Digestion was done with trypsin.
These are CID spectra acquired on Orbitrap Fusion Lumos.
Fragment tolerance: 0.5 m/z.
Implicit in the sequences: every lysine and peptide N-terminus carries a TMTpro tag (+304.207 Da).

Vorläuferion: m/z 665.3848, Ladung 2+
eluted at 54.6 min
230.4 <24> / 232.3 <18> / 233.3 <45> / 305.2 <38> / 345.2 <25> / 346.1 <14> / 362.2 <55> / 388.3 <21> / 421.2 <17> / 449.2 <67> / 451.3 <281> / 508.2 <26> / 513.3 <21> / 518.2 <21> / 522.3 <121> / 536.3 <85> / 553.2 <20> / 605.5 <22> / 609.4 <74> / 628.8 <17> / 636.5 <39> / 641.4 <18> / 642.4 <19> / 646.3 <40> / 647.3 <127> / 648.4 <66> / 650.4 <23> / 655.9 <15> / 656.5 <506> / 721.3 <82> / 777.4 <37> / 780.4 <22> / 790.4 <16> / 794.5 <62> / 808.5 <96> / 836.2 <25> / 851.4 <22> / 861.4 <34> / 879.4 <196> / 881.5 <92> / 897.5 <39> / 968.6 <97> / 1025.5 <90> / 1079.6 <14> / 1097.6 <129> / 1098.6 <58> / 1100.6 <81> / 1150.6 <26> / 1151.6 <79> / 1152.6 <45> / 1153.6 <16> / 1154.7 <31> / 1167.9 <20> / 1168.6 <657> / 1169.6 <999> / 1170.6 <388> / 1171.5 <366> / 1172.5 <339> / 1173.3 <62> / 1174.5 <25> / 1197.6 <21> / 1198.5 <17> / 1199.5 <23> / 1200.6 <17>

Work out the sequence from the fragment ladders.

Converting the precursor at m/z 665.3848 (2+) to neutral mass gives 1328.755 Da.

y-ion series, C-terminus onward, starting at 19.018 (water plus a proton):
y1 451.3: +432.3 = K(+304.21)
y2 522.3: +71.0 = A
y3 609.4: +87.1 = S
y5 794.5: +185.1 = a gap consistent with A + N, or G + Q
y6 881.5: +87.0 = S
y7 968.6: +87.1 = S
From the final y ion to the whole peptide (MH+): 361.2 = G with the terminal +304.21

From the N-terminus, the b series, with one proton (1.007) as its origin:
b1 362.2: +361.2 = G with the terminal +304.21
b2 449.2: +87.0 = S
b3 536.3: +87.1 = S
b5 721.3: +185.0 = a gap consistent with A + N, or G + Q
b6 808.5: +87.2 = S
b7 879.4: +70.9 = A
Last b -> MH+ - H2O (whole peptide): 432.4 = K(+304.21)

Reading, N- to C-terminus: GSS<185.0>SAK (unresolved stretches are given as masses).

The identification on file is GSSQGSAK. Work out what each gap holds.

185.0 = QG (calculated 185.080)
Calculated mass 1328.755 Da; observed 1328.755 Da.

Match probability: 99%
What each peak is: b1 362.2; a2 421.2; b2 449.2; y1 451.3; a3 508.2; y2 522.3; b3 536.3; y3 609.4; b4-H2O 646.3; b4-NH3 647.3; precursor-H2O^2 656.5; b5 721.3; y5-NH3 777.4; a6 780.4; b6-H2O 790.4; y5 794.5; b6 808.5; a7 851.4; b7-H2O 861.4; b7 879.4; y6 881.5; y7 968.6